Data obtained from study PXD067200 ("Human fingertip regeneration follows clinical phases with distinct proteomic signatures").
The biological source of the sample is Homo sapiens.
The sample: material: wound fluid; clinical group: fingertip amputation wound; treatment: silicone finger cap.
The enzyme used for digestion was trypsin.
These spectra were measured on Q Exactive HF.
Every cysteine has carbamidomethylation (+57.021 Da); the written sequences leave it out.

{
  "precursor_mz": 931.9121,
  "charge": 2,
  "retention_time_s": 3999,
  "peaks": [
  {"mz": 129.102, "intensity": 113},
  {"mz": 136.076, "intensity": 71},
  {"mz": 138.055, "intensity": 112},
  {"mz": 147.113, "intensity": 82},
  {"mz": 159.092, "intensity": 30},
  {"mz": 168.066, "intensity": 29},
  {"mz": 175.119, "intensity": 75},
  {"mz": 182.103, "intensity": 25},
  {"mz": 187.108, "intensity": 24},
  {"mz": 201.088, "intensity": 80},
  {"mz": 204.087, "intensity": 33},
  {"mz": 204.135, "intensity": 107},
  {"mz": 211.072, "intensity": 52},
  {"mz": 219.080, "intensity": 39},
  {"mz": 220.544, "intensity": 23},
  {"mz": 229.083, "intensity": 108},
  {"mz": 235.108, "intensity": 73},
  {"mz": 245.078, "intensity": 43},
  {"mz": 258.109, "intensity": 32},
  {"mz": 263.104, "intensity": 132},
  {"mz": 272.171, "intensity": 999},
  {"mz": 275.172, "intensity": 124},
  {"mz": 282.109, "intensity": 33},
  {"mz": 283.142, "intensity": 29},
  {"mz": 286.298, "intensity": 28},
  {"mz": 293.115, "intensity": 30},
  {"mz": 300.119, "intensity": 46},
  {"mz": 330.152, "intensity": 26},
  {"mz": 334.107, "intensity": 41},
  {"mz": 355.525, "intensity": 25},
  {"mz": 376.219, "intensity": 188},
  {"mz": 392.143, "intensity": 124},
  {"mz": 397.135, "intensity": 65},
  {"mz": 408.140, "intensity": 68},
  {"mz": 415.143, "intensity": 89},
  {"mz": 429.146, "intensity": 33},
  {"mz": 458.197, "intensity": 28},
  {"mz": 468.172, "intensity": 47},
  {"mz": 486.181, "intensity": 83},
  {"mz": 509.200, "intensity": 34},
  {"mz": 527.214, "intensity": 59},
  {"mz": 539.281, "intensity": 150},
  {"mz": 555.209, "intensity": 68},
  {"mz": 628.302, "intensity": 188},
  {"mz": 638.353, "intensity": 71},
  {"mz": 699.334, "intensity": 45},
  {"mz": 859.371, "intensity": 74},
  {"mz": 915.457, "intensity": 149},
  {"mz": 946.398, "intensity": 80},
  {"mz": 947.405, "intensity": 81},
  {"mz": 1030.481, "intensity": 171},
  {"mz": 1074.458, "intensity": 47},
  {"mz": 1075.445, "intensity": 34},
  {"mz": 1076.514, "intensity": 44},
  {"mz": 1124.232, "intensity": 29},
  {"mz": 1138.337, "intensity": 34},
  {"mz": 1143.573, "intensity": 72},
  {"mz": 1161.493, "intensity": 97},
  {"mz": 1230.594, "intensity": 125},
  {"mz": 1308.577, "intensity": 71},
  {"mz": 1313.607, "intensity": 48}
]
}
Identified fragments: 147.113 -> y1 +K; 204.135 -> y2 +G; 275.172 -> y3 +A; 376.219 -> y4 +T; 539.281 -> y5 +Y; 638.353 -> y6 +V; 915.457 -> y9 +GGY; 1030.481 -> y10 +D; 1143.573 -> y11 +L; 1230.594 -> y12 +S; 229.083 -> b2 +[+42.0106]-GE; 300.119 -> b3 +A; 415.143 -> b4 +D; 486.181 -> b5 +A; 129.102 -> y1-H2O; 187.108 -> y2-NH3; 211.072 -> b2-H2O; 282.109 -> b3-H2O; 397.135 -> b4-H2O; 468.172 -> b5-H2O; 201.088 -> a2; 258.109 -> internal ADA; 334.107 -> internal DAM[+15.9949]; 136.076 -> immonium Y
Peptide call: [+42.0106]-GEADAM[+15.9949]SLDGGYVYTAGK
Reliability: leaning
Observed mass: 1861.810 Da